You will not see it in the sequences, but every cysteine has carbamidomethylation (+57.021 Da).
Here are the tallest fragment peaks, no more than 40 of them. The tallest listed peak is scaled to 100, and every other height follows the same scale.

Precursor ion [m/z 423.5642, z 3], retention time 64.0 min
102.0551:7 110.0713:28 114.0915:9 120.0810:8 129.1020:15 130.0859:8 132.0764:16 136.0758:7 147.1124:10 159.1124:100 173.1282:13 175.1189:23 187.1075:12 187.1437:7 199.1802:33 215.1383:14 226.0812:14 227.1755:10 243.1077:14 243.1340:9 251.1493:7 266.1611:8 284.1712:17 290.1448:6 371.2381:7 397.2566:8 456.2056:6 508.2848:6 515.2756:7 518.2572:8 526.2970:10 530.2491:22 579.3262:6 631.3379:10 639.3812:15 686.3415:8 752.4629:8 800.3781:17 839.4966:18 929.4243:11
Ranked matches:
1) LLIENGVSMHR	almost certain
Chemical formula: C54H93N17O16S | Calculated mass: 1267.6707 Da | Mass error: +0.1 ppm | Bond coverage: 6 of 10 | Observed mass: 1267.671 Da
Identified fragments: y1 at 175.1189 | y4 at 530.2491 | y6 at 686.3415 | y7 at 800.3781 | y8 at 929.4243 | b2 at 227.1755 | y8-H2O²⁺ at 456.2056 | a2 at 199.1802 | immonium E at 102.0551 | immonium H at 110.0713
Likely co-fragmented peptide: SVNQSLLELHK, 3+, precursor 423.24. Ions: y1 at 147.1124 | b2 at 187.1075 | y2 at 284.1712 | y3 at 397.2566 | y4 at 526.2970 | y5 at 639.3812 | y6 at 752.4629 | y7 at 839.4966

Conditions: The study covers Mus musculus and Rattus norvegicus. Sample details: material: brain membrane fraction; treatment: none (input membranes); method: Q Exactive HF-X, HCD top25. The protein sample was treated with trypsin for digestion. MS/MS fragmentation: HCD.